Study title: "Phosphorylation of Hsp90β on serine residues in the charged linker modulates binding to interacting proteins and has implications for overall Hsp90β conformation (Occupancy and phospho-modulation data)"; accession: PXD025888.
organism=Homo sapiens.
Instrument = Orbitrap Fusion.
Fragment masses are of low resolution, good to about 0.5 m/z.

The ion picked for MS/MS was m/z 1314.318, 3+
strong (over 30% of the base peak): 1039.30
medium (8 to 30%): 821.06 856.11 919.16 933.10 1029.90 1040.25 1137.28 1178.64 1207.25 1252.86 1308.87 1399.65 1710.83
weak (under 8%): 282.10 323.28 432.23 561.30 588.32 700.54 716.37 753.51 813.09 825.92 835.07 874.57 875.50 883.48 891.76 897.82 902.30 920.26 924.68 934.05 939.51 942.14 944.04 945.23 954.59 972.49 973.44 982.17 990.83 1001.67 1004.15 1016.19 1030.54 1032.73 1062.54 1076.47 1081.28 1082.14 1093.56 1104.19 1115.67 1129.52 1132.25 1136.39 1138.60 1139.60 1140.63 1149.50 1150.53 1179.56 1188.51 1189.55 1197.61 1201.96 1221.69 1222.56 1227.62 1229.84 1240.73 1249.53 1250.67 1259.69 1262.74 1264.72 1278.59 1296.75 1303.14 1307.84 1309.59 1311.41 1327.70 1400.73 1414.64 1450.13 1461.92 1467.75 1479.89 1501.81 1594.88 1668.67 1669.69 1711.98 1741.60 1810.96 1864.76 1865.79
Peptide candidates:
* GQHHQQQQAAGGSESHPVPPTAPLTPLLHGEGASQQPR[+10.0083]: very strong, 99%
Modified residues: a heavy SILAC label on R38
Molecular formula: C161[13C]6H260N52[15N]4O55
Matched intensity: 43%
Backbone bonds with an ion: 13 of 37
From protein: 7SK snRNA methylphosphate capping enzyme (MEPCE, Q7L2J0)
Measured neutral mass: 3939.932 Da
Residues whose order the peaks leave open: G1-H3, H4-Q5, Q7-H16, P17-V18, T21-A22, P23-T25, P26-L27, G30-E31, G32-Q36, P37-R38
Annotated peaks: 282.10: y2, 588.32: b5, 716.37: b6, 856.11: y16²⁺, 933.10: b18²⁺, 939.51: y9, 1029.90: b20²⁺, 1039.30: y20²⁺, 1076.47: y10, 1137.28: y22²⁺, 1189.55: y11, 1207.25: y35³⁺, 1252.86: y36³⁺ or b37³⁺, 1399.65: y13, 1400.73: y13 iso1, 1501.81: b29²⁺, 1594.88: b31²⁺, 1668.67: b16, 1669.69: b16 iso1, 1710.83: y16, 1711.98: y16 iso1, 1864.76: b18, 1865.79: b18 iso1